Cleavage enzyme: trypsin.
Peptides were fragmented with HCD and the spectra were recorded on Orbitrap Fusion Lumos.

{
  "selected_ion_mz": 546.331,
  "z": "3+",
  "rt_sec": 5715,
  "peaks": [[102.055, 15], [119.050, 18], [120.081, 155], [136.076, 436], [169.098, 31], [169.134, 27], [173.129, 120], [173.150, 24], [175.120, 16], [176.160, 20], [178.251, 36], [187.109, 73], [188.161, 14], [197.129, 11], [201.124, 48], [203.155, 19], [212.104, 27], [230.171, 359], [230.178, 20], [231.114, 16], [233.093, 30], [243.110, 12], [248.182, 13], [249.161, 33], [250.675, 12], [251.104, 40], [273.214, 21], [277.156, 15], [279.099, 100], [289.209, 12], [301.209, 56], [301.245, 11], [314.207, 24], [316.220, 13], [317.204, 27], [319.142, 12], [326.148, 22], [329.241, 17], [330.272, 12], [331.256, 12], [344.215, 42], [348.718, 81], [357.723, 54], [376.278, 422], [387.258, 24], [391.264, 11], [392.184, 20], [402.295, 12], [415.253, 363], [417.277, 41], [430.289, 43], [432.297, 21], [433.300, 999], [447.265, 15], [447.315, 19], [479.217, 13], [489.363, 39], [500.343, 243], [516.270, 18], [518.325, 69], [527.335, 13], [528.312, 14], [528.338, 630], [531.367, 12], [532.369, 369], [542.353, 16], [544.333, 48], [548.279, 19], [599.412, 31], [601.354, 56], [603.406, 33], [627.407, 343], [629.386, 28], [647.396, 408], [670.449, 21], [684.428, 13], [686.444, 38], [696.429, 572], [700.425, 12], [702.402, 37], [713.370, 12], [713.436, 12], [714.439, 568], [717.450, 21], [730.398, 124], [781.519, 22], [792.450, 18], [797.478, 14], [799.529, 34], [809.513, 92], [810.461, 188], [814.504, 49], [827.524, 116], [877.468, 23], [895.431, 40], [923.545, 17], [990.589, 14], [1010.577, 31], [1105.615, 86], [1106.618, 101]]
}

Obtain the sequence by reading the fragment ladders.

The neutral mass is 1635.971 Da for the 3+ precursor at m/z 546.331.

With water plus a proton (19.018) as the starting point, the y ladder from the C-terminus reads:
y1 376.278: +357.260 = K(+229.16)
y2 433.300: +57.022 = G
y3 532.369: +99.069 = V
y4 647.396: +115.027 = D
y5 810.461: +163.065 = Y
y6 923.545: +113.084 = L/I
y7 1010.577: +87.032 = S
From the last y ion to the whole peptide (MH+): 626.40 = an unassigned stretch

For the b series, read from the N-terminus and start from a proton (1.007):
b1 301.209: +300.202 = A with the terminal +229.16
b2 415.253: +114.044 = N
b3 528.338: +113.085 = L/I
b4 627.407: +99.069 = V
b5 714.439: +87.032 = S
b6 827.524: +113.085 = L/I
b7 990.589: +163.065 = Y
b8 1105.615: +115.026 = D
Spacing between the final b ion and MH+ minus water: 513.35 = a gap, perhaps K(+229.16) + R

The matched peptide reads (+229.16)-ANIVSIYDVGK(+229.16) and has a calculated mass of 1635.960 Da. Caveat: nothing in these steps tells L from I.

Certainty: 99%
Matched peaks:
- 136.08: immonium Y
- 169.10: internal-VS-H2O
- 173.13: internal-SI-CO
- 187.11: internal-VS
- 201.12: internal-SI
- 230.17: intact tag
- 249.16: internal-IY-CO
- 251.10: internal-YD-CO
- 273.21: a1
- 277.16: internal-IY
- 279.10: internal-YD
- 301.21: b1
- 376.28: y1
- 387.26: a2
- 392.18: internal-IYD
- 415.25: b2
- 433.30: y2
- 479.22: internal-SIYD
- 500.34: a3
- 528.34: b3
- 532.37: y3
- 599.41: a4
- 627.41: b4
- 629.39: y4-H2O
- 647.40: y4
- 686.44: a5
- 696.43: b5-H2O
- 714.44: b5
- 792.45: y5-H2O
- 799.53: a6
- 809.51: b6-H2O
- 810.46: y5
- 827.52: b6
- 923.55: y6
- 990.59: b7
- 1010.58: y7
- 1105.62: b8
- 1106.62: b8 iso1